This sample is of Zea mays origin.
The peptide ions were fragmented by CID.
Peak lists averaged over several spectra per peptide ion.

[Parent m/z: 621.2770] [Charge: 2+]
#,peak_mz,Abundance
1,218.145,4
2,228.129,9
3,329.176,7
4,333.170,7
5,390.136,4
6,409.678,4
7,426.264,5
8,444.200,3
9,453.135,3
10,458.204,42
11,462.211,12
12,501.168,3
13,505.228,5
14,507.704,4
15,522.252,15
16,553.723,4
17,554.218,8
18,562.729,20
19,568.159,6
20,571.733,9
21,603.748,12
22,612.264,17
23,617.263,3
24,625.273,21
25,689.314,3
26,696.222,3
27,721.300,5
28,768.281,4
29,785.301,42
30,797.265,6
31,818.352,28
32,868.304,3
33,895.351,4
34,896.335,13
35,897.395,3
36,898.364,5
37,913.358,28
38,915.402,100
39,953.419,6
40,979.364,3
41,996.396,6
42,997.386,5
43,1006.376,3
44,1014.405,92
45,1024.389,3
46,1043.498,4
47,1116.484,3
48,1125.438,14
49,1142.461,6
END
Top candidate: VQTQC[Carbamidomethyl]YEDAK
Certainty: firm, 99%
Not ruled out: none
Calculated mass: 1240.5394 Da
Bond coverage: 8 of 9
Residues the ladder does not order: A9-K10
Identified fragments:
ion	m/z
y2 +AK	218.145
y3 +D	333.170
y4 +E	462.211
y5 +Y	625.273
y6 +C[Carbamidomethyl]	785.301
y7 +Q	913.358
y8 +T	1014.405
y8(2+)	507.704
y9 +Q	1142.461
y9(2+)	571.733
b2 +VQ	228.129
b3 +T	329.176
b5 +QC[Carbamidomethyl]	617.263
b8 +YED	1024.389
y4-H2O	444.200
y6-NH3	768.281
y7-H2O	895.351
y7-NH3	896.335
y8-H2O	996.396
y8-NH3	997.386
y9-NH3	1125.438
y9-H2O(2+)	562.729
b8-H2O	1006.376
prec-H2O(2+)	612.264
internal TQC[Carbamidomethyl]	390.136
internal C[Carbamidomethyl]YE	453.135
internal C[Carbamidomethyl]YED	568.159